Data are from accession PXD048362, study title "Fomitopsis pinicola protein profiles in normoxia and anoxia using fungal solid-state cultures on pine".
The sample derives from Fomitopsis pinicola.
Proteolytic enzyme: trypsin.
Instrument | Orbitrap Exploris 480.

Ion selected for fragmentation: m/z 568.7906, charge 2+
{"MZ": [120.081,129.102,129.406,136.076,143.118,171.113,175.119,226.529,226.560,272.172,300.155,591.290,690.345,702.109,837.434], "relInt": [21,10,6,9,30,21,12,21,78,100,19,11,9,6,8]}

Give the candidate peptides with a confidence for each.
GLEFVGFDPR
Estimated confidence: 99%

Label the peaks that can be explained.
175.119 y1, 272.172 y2, 591.290 y5, 837.434 y7, 171.113 b2, 300.155 b3, 143.118 a2, 120.081 F immonium